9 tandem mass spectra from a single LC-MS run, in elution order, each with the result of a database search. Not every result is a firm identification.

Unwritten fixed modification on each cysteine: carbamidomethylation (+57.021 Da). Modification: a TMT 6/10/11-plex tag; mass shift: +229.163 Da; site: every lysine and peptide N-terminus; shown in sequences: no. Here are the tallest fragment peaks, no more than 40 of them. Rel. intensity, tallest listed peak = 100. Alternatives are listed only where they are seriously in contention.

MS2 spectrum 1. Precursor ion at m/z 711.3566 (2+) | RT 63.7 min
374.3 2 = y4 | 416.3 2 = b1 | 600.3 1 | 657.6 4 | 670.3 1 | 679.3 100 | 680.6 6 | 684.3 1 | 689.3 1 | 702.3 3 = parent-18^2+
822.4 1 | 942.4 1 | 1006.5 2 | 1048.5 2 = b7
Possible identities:
  WSAM(ox)TPEGAAR | 0.90
PTMs: oxidation on M4 | Elemental formula: C58[13C]4H97N16[15N]O19S | Protein: Short chain dehydrogenase (PAPYR_5046, A0ABQ8UIF2)

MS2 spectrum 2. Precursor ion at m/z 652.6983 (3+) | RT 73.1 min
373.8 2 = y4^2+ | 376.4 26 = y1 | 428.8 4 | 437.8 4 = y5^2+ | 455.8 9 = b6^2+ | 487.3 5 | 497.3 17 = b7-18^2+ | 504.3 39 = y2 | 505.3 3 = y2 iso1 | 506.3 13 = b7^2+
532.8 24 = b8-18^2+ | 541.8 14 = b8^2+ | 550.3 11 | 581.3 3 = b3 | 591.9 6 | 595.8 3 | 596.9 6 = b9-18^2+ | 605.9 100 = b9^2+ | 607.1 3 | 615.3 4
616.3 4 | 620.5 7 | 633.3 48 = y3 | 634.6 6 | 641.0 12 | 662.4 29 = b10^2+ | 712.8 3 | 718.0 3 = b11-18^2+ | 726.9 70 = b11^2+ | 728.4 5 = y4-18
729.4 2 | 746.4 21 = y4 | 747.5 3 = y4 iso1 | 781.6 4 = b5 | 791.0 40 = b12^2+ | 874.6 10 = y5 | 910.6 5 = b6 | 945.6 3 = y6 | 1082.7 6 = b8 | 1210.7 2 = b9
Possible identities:
  THLAEETAQLEQK | 0.99
PTMs: only the fixed ones | Elemental formula: C79[13C]8H144N20[15N]2O28 | Protein: Ankyrin repeat protein (PAPYR_1403, A0ABQ8UXB8)

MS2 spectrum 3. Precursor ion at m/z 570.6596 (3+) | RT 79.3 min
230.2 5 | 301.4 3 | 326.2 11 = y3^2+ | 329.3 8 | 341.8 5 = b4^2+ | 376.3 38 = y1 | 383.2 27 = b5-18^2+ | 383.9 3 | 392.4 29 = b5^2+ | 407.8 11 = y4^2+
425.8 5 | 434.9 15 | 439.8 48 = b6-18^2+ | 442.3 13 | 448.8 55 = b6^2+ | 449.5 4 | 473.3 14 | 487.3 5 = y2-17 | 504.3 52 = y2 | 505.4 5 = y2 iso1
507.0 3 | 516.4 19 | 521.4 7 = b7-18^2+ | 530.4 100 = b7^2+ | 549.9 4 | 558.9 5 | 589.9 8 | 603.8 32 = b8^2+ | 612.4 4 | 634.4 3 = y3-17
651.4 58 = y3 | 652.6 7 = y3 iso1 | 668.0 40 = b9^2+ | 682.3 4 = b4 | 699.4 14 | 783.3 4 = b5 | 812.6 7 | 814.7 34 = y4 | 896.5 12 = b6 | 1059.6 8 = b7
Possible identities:
  SHVETLYFQK | 0.99
PTMs: only the fixed ones | Elemental formula: C74[13C]8H126N16[15N]2O21 | Protein: F-actin-capping protein subunit beta (PAPYR_4330, A0ABQ8UK54)

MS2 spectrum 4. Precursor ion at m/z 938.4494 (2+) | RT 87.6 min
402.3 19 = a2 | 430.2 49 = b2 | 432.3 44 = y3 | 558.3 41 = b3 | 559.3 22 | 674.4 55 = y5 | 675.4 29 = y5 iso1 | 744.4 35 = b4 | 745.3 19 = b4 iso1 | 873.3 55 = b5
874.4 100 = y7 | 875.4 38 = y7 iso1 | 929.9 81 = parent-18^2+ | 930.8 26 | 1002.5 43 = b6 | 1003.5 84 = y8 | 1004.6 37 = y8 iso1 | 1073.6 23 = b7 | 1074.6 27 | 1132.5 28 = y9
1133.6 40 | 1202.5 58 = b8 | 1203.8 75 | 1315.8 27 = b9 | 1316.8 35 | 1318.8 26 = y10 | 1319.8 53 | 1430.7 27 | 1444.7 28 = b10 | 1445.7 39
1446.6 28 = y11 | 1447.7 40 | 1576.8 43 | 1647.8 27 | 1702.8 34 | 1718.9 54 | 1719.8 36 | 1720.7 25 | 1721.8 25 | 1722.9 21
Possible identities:
  AEQWEEAELEQER | 0.99
PTMs: only the fixed ones | Elemental formula: C77[13C]4H123N20[15N]O30 | Protein: Uncharacterized protein (PAPYR_1802, A0ABQ8US66)

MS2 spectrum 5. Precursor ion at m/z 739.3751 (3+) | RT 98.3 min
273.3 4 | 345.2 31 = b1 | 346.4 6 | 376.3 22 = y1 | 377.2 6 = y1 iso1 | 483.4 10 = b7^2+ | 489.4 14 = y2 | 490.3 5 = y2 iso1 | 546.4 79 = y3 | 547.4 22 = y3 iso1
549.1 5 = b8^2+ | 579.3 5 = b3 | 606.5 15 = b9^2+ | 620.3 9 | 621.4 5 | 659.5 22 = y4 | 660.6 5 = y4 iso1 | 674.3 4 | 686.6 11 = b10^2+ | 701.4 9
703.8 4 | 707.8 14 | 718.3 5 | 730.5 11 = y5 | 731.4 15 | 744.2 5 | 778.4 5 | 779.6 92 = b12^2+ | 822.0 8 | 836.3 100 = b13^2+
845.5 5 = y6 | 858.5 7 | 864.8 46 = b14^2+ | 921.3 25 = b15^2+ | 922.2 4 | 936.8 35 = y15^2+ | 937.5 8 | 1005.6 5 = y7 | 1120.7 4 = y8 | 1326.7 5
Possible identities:
  DPHSGLEMDCDAIGIK | 0.99
PTMs: only the fixed ones | Elemental formula: C88[13C]8H156N22[15N]2O31S2 | Protein: E3 ubiquitin-protein ligase (PAPYR_5673, A0ABQ8UGX6)

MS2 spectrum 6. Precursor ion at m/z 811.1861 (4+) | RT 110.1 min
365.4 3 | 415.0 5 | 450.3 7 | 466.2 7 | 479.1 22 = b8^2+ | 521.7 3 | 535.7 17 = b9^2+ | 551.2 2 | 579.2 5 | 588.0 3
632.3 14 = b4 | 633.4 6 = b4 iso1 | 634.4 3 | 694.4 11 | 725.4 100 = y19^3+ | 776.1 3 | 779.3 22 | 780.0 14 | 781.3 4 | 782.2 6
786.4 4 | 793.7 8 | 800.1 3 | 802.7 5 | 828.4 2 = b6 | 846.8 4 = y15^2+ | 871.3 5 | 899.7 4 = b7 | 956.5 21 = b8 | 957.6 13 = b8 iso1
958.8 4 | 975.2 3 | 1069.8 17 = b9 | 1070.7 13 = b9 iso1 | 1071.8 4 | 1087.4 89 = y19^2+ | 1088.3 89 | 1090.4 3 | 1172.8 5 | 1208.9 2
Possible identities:
  M(ox)AIAPVAGIPQQQMQMQPAPVEHAVVVR | 0.90
PTMs: oxidation on M1 | Elemental formula: C139[13C]4H238N39[15N]O39S3 | Protein: Ribosome production factor 1 (PAPYR_6219, A0ABQ8UI52)

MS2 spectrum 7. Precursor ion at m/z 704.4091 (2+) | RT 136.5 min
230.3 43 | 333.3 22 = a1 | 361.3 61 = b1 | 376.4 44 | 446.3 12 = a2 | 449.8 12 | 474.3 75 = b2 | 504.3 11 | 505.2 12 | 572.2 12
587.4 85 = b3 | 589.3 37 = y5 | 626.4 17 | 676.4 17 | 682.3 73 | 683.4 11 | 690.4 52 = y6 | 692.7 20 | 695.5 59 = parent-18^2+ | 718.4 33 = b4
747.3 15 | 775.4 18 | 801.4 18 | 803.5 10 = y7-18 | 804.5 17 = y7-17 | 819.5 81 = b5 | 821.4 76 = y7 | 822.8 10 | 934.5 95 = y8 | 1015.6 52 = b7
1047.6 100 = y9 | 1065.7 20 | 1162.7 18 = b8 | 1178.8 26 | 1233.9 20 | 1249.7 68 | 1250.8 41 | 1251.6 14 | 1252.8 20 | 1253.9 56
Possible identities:
  MLLMTPVFAR | 0.99
PTMs: only the fixed ones | Elemental formula: C62[13C]4H111N14[15N]O14S2 | Protein: Cation-transporting ATPase (PAPYR_2461, A0ABQ8UPB3)

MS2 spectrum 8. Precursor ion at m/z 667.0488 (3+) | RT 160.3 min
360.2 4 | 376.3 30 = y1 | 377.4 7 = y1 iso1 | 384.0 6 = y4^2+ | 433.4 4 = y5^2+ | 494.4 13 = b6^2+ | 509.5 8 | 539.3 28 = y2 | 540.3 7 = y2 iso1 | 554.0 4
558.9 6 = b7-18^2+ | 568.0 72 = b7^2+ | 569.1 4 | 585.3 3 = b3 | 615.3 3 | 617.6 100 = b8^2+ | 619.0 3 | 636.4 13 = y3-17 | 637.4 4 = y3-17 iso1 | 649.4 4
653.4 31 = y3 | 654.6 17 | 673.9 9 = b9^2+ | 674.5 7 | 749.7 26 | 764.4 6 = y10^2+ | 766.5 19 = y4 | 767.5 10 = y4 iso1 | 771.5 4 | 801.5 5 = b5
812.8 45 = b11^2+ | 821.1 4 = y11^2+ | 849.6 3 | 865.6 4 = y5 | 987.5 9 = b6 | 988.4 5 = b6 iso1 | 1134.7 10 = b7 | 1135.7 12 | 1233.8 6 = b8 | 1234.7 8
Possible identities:
  ELITDWFVINYK | 0.99
PTMs: only the fixed ones | Elemental formula: C91[13C]8H149N17[15N]2O24 | Protein: Eukaryotic peptide chain release factor subunit 1 (PAPYR_376, A0ABQ8UVJ1)

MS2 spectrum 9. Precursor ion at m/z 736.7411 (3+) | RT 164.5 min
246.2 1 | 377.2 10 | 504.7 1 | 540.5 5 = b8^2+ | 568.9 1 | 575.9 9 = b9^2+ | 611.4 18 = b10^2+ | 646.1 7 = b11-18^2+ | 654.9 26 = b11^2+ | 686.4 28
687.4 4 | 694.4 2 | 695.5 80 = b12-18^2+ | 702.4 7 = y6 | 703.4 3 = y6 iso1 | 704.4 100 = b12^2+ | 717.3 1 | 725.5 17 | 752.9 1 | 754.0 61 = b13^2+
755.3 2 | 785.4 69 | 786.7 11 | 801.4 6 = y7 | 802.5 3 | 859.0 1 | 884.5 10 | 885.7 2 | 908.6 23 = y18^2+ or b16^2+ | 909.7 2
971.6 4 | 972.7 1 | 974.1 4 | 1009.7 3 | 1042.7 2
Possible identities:
  YALCSALAAASVVPLVM(ox)AR | 0.60

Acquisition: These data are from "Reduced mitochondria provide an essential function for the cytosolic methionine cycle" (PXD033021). Organism of origin: Paratrimastix pyriformis. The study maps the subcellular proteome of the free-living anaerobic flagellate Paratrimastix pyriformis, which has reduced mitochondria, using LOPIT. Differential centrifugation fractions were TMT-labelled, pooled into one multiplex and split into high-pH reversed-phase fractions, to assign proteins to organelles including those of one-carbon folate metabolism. The sample: material: cells; tmt channels: differential centrifugation subcellular fractions (LOPIT). Enzyme: trypsin. Instrument: Orbitrap Fusion (fragmentation by CID). Low-resolution MS/MS; allow 0.5 m/z on fragment masses.